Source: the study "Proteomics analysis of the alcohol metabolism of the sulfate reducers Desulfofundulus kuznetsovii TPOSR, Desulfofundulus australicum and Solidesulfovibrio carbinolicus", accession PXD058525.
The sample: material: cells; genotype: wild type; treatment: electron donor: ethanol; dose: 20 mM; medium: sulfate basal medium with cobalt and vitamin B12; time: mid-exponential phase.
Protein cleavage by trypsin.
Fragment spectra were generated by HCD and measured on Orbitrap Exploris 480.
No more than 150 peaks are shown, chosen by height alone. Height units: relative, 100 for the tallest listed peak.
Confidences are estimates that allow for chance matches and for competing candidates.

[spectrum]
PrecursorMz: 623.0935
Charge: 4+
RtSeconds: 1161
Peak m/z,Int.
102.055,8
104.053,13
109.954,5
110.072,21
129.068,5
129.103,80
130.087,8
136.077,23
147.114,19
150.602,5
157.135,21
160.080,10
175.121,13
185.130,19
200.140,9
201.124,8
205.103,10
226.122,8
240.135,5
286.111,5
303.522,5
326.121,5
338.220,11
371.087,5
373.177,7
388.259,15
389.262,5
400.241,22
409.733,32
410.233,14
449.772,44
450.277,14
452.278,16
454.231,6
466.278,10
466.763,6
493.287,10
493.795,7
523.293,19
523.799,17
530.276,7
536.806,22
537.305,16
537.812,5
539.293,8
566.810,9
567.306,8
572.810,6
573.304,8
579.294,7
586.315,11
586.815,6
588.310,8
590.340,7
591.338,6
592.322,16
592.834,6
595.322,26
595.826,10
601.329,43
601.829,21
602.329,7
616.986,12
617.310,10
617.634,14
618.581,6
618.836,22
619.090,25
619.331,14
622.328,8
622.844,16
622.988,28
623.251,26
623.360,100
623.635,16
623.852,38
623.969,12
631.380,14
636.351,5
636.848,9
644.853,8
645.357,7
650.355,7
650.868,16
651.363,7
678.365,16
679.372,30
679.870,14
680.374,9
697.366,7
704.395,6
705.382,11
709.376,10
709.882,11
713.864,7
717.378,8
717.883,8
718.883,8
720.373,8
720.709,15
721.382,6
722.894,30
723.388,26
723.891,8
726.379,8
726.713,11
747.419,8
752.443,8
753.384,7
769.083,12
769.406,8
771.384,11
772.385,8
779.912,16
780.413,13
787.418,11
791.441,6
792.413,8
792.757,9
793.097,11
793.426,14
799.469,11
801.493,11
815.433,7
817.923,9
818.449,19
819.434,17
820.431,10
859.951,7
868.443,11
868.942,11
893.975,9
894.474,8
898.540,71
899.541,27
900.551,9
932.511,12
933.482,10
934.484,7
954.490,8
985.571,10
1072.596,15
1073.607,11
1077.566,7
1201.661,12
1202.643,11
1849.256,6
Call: IAKPHGVDLNSGVESSPGLKDLQK (prob. 99%)
Modified residues: none
Calculated monoisotopic mass: 2488.3286 Da
Error: +6.6 ppm
Backbone bonds with an ion: 16 of 23
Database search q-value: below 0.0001
Protein: N-(5'-phosphoribosyl)anthranilate isomerase (trpF, A0A4P6HP00)
Residues: 173-196
Peak labels:
imm(E): 102.055
imm(H): 110.072
y1-H2O: 129.103
y1-NH3: 130.087
y1: 147.114
a2: 157.135
b2: 185.130
AK internal: 200.140
y3: 388.259
y3 M+1: 389.262
b8^2: 409.733
b8^2 M+1: 410.233
y8^2: 449.772
y8^2 M+1: 450.277
b9^2: 466.278
y9^2: 493.287
b10^2: 523.293
b10^2 M+1: 523.799
y10^2: 536.806
y10^2 M+1: 537.305
b11^2: 566.810
b11^2 M+1: 567.306
b12-H2O^2: 586.315
b12-H2O^2 M+1: 586.815
y11-H2O^2: 592.322
b12^2: 595.322
b12^2 M+1: 595.826
y11^2: 601.329
y11^2 M+1: 601.829
y11^2 M+2: 602.329
p-H2O^4: 618.581
p-NH3^4: 618.836
p-NH3^4 M+1: 619.090
y5: 631.380
b13-NH3^2: 636.351
b13^2: 644.853
b13^2 M+1: 645.357
y12^2: 650.868
y13^2: 679.372
y13^2 M+1: 679.870
y13^2 M+2: 680.374
b14^2: 709.376
b14^2 M+1: 709.882
y14^2: 722.894
y21^3: 726.379
y21^3 M+1: 726.713
y22^3: 769.083
y15-NH3^2: 771.384
y15^2: 779.912
y15^2 M+1: 780.413
b16-H2O^2: 787.418
y7: 801.493
b8: 818.449
y17^2: 893.975
y17^2 M+1: 894.474
y8: 898.540
y8 M+1: 899.541
y8 M+2: 900.551
y9: 985.571
y10: 1072.596
y10 M+1: 1073.607
y11: 1201.661
Another precursor seems to contribute: LAGHEAVIYDPAEKLGGK (3+), giving b6 579.294, b7 678.365, b8 791.441, y8 799.469, y10 1077.566